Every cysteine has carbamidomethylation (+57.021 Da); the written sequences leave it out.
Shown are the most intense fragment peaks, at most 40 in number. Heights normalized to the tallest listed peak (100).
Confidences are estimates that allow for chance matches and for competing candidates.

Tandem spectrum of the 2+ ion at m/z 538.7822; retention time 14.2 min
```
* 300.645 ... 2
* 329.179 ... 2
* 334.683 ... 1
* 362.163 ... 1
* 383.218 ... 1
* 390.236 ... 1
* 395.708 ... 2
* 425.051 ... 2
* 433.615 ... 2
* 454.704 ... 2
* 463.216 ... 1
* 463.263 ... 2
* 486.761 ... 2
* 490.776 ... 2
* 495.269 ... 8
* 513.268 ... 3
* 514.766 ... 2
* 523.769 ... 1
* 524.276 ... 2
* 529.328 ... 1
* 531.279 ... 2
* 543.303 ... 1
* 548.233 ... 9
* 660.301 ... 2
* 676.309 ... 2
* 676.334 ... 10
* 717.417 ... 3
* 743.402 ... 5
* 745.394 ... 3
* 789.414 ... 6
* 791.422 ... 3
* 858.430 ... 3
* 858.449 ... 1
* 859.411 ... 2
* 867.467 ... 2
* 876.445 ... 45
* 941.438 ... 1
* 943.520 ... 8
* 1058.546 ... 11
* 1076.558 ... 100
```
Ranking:
1) SLSLKREED 0.99
Formula: C44H77N13O18
Precursor error: -1.0 ppm
Backbone bonds with an ion: 6 of 8
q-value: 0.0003
Source protein: DNA-binding protein (CCNA_01430, A0A0H3C6I2)
Taxon: Caulobacter vibrioides
Neutral mass: 1075.550 Da
Peak assignments: {"463.263": "b8-H2O++", "486.761": "y8-NH3++", "495.269": "y8++", "529.328": "b5", "548.233": "y4", "676.334": "y5", "789.414": "y6", "858.430": "y7-H2O", "859.411": "y7-NH3", "876.445": "y7", "943.520": "b8", "1076.558": "precursor"}

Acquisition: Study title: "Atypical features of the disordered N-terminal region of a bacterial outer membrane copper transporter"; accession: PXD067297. Species of origin: Caulobacter vibrioides NA1000. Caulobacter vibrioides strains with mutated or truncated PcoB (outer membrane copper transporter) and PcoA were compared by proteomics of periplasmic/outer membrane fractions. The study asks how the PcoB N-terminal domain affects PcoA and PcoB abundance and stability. Recorded for this sample: strain: NA1000; medium: PYE. The digestion used trypsin. Spectrometer: timsTOF Pro.